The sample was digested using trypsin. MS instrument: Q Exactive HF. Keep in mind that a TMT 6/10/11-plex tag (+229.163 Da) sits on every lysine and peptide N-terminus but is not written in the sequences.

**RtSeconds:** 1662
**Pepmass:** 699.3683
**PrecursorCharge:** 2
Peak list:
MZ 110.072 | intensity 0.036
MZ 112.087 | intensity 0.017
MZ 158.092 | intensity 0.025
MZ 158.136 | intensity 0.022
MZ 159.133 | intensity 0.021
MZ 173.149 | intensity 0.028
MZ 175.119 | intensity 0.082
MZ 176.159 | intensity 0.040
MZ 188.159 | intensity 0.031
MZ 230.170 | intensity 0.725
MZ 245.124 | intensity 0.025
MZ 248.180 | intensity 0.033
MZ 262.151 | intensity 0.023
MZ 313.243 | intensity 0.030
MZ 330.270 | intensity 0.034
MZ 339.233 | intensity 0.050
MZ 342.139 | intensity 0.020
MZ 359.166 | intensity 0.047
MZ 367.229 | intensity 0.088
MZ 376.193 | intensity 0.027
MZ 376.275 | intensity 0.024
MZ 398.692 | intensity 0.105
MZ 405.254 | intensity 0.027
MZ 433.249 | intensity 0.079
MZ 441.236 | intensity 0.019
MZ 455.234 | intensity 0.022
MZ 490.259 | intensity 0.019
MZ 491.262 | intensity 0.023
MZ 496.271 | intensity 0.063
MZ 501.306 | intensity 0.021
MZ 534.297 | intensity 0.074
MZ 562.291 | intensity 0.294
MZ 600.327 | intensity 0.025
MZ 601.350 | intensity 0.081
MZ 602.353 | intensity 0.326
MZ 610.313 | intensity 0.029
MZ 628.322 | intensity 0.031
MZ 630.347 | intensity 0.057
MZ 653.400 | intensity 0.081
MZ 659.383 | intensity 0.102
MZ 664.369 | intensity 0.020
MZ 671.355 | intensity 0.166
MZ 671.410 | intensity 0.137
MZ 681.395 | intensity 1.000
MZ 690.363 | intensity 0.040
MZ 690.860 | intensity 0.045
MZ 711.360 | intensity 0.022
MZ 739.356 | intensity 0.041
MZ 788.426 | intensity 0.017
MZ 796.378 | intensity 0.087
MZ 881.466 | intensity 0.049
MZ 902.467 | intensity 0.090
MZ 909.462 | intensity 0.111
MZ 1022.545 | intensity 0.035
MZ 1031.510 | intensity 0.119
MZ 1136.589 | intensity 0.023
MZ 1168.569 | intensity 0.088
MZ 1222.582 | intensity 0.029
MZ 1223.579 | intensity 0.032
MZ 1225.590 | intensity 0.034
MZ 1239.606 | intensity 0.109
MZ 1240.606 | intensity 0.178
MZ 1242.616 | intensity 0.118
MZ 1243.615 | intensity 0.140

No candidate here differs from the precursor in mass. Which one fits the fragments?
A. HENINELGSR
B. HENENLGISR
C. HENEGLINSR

Selected: C, HENEGLINSR.

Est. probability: 99%
Fragment ions:
110.072  imm. H
112.087  imm. R-17
158.092  y1-17
175.119  y1
230.170  intact tag
245.124  y2-17
262.151  y2
339.233  a1
359.166  y3-17
367.229  b1
376.193  y3
398.692  b5^2
455.234  b6^2
496.271  b2
610.313  b3
659.383  y6
690.363  parent-18^2
690.860  parent-17^2
711.360  a4
739.356  b4
788.426  y7
796.378  b5
881.466  a6
902.467  y8
909.462  b6
1022.545  b7
1031.510  y9
1136.589  b8